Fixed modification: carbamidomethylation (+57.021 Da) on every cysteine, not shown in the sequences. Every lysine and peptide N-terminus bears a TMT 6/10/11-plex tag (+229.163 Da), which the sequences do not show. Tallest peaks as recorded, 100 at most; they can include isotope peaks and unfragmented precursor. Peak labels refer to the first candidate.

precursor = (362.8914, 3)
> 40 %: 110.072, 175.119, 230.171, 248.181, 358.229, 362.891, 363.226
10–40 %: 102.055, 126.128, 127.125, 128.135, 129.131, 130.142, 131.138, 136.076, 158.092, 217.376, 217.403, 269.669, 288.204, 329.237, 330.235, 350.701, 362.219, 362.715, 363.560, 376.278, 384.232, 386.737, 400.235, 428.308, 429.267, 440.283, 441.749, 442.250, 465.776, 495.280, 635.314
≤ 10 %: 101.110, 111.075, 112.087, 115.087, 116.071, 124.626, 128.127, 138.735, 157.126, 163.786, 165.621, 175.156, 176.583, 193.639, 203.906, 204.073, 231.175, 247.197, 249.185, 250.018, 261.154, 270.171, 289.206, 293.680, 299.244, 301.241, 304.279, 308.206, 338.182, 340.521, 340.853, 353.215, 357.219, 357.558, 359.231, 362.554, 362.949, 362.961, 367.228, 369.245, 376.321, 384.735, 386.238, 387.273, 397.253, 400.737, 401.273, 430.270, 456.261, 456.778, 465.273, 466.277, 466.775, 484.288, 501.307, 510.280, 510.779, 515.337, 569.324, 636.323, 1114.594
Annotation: {"175.119": "y1 +R", "288.204": "y2 +L", "387.273": "y3 +V", "193.639": "b1++ +R", "293.680": "b3++ +AE", "350.701": "b4++ +N", "400.235": "b5++ +V", "456.778": "b6++ +L", "158.092": "y1-NH3", "484.288": "y4-NH3", "440.283": "b2-NH3", "569.324": "b3-NH3", "357.219": "prec-NH3+++", "362.891": "prec+++", "102.055": "immonium E", "112.087": "immonium R-NH3", "230.171": "tag ion", "126.128": "reporter", "127.125": "reporter", "128.127": "reporter", "128.135": "reporter", "129.131": "reporter", "130.142": "reporter", "131.138": "reporter", "231.175": "tag ion iso1", "289.206": "y2 iso1", "363.226": "prec+++ iso1", "363.560": "prec+++ iso2", "400.737": "b5++ iso1"}
Possible peptides:
- RAENVLR	very strong
Mods: only the fixed ones; Monoisotopic mass: 1085.6508 Da; Matched intensity: 44%; Neutral mass: 1085.652 Da; Residues the ladder does not order: A2-E3

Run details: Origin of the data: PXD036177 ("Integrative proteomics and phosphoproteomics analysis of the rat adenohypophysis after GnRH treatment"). The origin of the sample is Rattus norvegicus. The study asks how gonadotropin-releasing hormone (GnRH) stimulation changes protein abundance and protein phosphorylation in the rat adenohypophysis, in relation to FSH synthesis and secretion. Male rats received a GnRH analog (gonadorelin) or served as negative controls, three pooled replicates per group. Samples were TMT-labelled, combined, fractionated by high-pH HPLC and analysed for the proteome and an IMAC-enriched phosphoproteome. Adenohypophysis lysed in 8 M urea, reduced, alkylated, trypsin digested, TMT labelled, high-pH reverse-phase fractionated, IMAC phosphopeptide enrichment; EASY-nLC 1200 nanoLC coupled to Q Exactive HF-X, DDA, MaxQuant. Protein cleavage by trypsin. Fragmented using HCD.